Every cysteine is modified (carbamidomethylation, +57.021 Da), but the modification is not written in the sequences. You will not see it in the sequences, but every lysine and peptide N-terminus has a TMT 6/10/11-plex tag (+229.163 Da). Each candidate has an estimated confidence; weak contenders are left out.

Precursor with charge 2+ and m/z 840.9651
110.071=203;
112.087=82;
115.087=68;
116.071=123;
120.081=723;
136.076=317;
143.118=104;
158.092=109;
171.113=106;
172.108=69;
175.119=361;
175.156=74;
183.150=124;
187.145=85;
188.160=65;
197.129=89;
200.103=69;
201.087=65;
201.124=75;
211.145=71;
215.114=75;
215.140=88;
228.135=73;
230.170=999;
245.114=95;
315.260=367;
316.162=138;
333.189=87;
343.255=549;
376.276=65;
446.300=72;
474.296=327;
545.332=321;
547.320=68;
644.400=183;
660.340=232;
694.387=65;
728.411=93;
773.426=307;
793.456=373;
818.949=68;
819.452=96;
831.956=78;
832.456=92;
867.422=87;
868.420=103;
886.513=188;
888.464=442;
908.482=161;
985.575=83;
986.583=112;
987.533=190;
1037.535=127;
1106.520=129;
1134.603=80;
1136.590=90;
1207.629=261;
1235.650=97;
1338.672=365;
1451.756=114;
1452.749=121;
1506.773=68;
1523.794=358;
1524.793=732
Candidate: LMAVEDVFTITGR
Estimated probability: 0.99
Molecular formula: C72[13C]4H126N17[15N]O22S
Theoretical neutral mass: 1679.9119 Da
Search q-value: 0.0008
Protein: Elongation factor Tu (tuf, P33171)
Position in protein: 222-234
Protein's organism: Synechococcus elongatus
Termini: one end was not made by the enzyme
Fragment assignments:
m/z 112.087: immonium R-NH3
m/z 120.081: immonium F
m/z 143.118: internal-AV-CO
m/z 158.092: y1-NH3
m/z 171.113: internal-AV
m/z 175.119: y1
m/z 187.145: internal-TI-CO
m/z 197.129: internal-TI-H2O
m/z 215.114: y2-NH3
m/z 215.140: internal-TI
m/z 230.170: tag ion
m/z 315.260: a1
m/z 316.162: y3-NH3
m/z 333.189: y3
m/z 343.255: b1
m/z 446.300: a2
m/z 474.296: b2
m/z 545.332: b3
m/z 547.320: y5
m/z 644.400: b4
m/z 694.387: y6
m/z 793.456: y7
m/z 831.956: parent-H2O²⁺
m/z 832.456: parent-NH3²⁺
m/z 888.464: b6
m/z 908.482: y8
m/z 987.533: b7
m/z 1037.535: y9
m/z 1134.603: b8
m/z 1136.590: y10
m/z 1207.629: y11
m/z 1235.650: b9
m/z 1338.672: y12

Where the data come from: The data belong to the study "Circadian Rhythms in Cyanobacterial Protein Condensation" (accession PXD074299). The sample analysed here came from Synechococcus elongatus PCC 7942 = FACHB-805. Proteolytic enzyme: trypsin. MS/MS on Orbitrap Fusion Lumos, fragmentation by HCD.